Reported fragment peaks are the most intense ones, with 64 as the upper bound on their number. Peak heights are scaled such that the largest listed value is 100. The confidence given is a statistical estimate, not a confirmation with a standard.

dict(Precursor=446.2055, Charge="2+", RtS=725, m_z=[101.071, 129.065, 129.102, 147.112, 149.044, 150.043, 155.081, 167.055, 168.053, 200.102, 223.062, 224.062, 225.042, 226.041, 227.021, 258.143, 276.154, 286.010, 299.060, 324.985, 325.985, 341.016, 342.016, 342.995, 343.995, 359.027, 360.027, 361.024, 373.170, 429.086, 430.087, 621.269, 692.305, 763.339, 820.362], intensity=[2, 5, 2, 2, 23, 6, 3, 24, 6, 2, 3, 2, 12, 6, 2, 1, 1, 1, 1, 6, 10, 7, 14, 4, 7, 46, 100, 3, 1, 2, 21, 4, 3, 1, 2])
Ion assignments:
m/z 101.071: a2
m/z 129.065: b2
m/z 129.102: y1-H2O
m/z 147.112: y1
m/z 200.102: b3
m/z 258.143: y2-H2O
m/z 276.154: y2
m/z 373.170: y7-H2O^2+
m/z 621.269: y5
m/z 692.305: y6
m/z 763.339: y7
m/z 820.362: y8
Interpretation: AGAATDEEK (confidence 0.90)
Monoisotopic mass: 890.3981 Da
Mass error: -1.9 ppm
Cleavages seen: 6 of 8
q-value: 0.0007
Neutral mass: 890.396 Da
Residues the ladder does not order: T5-E7

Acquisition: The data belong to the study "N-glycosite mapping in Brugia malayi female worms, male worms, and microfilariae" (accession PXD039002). Derived from Brugia malayi. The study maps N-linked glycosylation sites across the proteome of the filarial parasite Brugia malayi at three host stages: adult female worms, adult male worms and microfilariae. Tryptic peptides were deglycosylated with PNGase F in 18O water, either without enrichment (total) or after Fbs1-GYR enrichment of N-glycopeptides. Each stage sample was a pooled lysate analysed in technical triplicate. Recorded for this sample: material: whole worms; time: adult female; treatment: PNGase F deglycosylation in 18O water; extract: total tryptic peptides (no enrichment). Protein digestion was performed with trypsin. Spectra from Q Exactive, fragmentation method HCD.